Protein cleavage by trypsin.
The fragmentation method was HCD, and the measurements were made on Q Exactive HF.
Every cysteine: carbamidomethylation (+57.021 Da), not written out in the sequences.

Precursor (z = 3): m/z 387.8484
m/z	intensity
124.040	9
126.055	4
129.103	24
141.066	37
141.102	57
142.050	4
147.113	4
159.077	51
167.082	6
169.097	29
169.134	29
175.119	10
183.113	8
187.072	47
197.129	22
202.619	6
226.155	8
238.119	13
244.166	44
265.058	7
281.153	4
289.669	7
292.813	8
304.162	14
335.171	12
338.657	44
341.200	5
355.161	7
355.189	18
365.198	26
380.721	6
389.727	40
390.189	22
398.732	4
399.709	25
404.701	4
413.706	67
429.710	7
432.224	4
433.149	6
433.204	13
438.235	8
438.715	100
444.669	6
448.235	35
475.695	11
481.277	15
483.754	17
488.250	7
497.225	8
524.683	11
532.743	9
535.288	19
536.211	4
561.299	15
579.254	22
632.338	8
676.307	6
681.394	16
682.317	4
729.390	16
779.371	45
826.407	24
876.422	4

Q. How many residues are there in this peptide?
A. 10 amino acid residues.

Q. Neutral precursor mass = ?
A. 1160.523 Da, found by subtracting 1.00728 from the m/z and multiplying the difference by 3.

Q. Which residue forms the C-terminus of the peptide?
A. R, arginine.

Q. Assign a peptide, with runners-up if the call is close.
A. {"PAPS[+79.9663]PAKEER": "99%"}

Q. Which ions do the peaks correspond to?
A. 141.10 [a2] | 169.10 [b2] | 175.12 [y1] | 281.15 [y4 2+] | 304.16 [y2] | 335.17 [b4-H3PO4] | 355.19 [precursor-H3PO4 3+] | 365.20 [y6 2+] | 399.71 [y7-H3PO4 2+] | 432.22 [b5-H3PO4] | 433.15 [b4] | 433.20 [y3] | 448.24 [y8-H3PO4 2+] | 483.75 [y9-H3PO4 2+] | 497.23 [y8 2+] | 532.74 [y9 2+] | 561.30 [y4] | 632.34 [y5] | 729.39 [y6]

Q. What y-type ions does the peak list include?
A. y1, y2, y3, y4, y5, y6, y8 and y9.